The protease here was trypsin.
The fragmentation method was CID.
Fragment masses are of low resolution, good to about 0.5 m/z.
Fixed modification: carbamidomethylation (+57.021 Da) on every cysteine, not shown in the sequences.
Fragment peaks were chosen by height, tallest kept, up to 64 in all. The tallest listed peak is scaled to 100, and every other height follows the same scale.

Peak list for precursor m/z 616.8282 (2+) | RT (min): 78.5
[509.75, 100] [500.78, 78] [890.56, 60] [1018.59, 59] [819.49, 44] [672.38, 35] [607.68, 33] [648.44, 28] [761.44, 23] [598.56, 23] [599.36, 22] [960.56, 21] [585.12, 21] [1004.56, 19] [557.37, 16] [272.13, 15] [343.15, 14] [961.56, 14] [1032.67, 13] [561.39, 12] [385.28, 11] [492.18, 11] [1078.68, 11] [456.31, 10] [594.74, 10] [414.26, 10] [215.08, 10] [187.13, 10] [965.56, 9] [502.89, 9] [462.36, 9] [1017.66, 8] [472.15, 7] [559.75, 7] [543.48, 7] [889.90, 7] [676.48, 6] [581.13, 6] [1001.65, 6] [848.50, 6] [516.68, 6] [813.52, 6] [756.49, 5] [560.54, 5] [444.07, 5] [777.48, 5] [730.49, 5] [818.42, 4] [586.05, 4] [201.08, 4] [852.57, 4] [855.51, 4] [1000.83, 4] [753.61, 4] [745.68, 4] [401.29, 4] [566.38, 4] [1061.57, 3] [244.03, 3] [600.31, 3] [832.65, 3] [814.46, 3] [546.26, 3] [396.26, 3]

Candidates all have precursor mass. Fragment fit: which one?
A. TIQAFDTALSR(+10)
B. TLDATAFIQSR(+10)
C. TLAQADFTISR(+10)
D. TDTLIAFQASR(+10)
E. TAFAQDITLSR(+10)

A, sequence TIQAFDTALSR(+10).

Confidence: confident
Peak annotations:
m/z 272.13: y2
m/z 385.28: y3
m/z 456.31: y4
m/z 557.37: y5
m/z 672.38: y6
m/z 819.49: y7
m/z 890.56: y8
m/z 1018.59: y9
m/z 509.75: y9(2+)
m/z 566.38: y10(2+)
m/z 215.08: b2
m/z 343.15: b3
m/z 414.26: b4
m/z 561.39: b5
m/z 676.48: b6
m/z 777.48: b7
m/z 848.50: b8
m/z 961.56: b9
m/z 500.78: y9-18(2+)
m/z 396.26: b4-18
m/z 543.48: b5-18
m/z 187.13: a2
m/z 607.68: precursor-18(2+)